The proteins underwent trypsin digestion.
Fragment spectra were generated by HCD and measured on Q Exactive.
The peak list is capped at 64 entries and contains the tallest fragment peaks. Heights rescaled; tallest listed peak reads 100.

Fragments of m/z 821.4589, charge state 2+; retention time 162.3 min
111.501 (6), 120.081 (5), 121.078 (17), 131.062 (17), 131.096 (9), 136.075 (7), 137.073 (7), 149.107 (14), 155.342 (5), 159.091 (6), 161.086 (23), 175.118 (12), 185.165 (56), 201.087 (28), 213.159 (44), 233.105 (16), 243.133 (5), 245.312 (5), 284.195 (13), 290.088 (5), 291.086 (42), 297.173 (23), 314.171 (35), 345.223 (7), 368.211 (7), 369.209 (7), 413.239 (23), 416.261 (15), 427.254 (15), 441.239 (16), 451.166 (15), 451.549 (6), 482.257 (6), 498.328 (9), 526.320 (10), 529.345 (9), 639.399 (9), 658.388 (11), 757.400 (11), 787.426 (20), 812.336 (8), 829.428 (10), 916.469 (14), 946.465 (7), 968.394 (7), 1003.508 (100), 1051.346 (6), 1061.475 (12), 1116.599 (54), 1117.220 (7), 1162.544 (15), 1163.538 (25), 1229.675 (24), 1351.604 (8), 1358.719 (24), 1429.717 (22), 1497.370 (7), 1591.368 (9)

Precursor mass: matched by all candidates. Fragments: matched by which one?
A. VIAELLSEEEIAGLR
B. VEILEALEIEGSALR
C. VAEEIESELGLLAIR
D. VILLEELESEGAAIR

Option A: VIAELLSEEEIAGLR. b and y ion matches: 16 for A, 1 for B, 1 for C and 2 for D.

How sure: near certain, 99%
Explained peaks:
y9: 1003.508
a2: 185.165
y10: 1116.599
b2: 213.159
internal IAE: 314.171
internal AE: 201.087
y12: 1358.719
y11: 1229.675
b4: 413.239
y7: 787.426
internal IAEL: 427.254
y4: 416.261
y8: 916.469
b3: 284.195
y1: 175.118
y6: 658.388
b5: 526.320
a5: 498.328
b6: 639.399
y5: 529.345
y3: 345.223
internal EL: 243.133